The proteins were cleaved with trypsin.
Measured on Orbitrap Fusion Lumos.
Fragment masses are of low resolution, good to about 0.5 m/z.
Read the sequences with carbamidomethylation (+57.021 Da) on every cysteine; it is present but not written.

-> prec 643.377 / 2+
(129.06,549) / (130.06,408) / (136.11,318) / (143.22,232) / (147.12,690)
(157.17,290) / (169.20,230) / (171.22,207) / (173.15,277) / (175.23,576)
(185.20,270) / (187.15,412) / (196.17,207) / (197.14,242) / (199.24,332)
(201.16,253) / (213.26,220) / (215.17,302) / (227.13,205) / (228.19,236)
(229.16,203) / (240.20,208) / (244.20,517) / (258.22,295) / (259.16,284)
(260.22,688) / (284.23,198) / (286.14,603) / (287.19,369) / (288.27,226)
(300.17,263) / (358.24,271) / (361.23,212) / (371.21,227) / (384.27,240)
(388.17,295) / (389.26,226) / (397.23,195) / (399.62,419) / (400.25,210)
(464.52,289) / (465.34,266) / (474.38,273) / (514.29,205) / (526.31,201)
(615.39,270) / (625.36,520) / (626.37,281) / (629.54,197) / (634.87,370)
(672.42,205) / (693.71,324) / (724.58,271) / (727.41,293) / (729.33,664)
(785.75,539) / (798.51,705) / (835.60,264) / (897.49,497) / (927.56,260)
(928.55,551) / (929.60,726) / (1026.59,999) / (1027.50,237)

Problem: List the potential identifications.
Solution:
* REQSLLAVEIK | 99%

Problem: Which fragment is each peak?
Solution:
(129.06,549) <a1 or y1-H2O> / (130.06,408) <?> / (136.11,318) <?> / (143.22,232) <?> / (147.12,690) <y1>
(157.17,290) <?> / (169.20,230) <?> / (171.22,207) <?> / (173.15,277) <?> / (175.23,576) <?>
(185.20,270) <?> / (187.15,412) <?> / (196.17,207) <?> / (197.14,242) <?> / (199.24,332) <?>
(201.16,253) <?> / (213.26,220) <?> / (215.17,302) <?> / (227.13,205) <?> / (228.19,236) <?>
(229.16,203) <?> / (240.20,208) <?> / (244.20,517) <?> / (258.22,295) <a2> / (259.16,284) <?>
(260.22,688) <y2> / (284.23,198) <?> / (286.14,603) <b2> / (287.19,369) <?> / (288.27,226) <?>
(300.17,263) <?> / (358.24,271) <?> / (361.23,212) <?> / (371.21,227) <y3-H2O> / (384.27,240) <?>
(388.17,295) <?> / (389.26,226) <y3> / (397.23,195) <b3-NH3> / (399.62,419) <?> / (400.25,210) <?>
(464.52,289) <?> / (465.34,266) <?> / (474.38,273) <?> / (514.29,205) <?> / (526.31,201) <?>
(615.39,270) <?> / (625.36,520) <?> / (626.37,281) <?> / (629.54,197) <?> / (634.87,370) <?>
(672.42,205) <y6> / (693.71,324) <?> / (724.58,271) <?> / (727.41,293) <b6> / (729.33,664) <?>
(785.75,539) <?> / (798.51,705) <b7> / (835.60,264) <?> / (897.49,497) <b8> / (927.56,260) <?>
(928.55,551) <?> / (929.60,726) <?> / (1026.59,999) <b9> / (1027.50,237) <b9 isotope>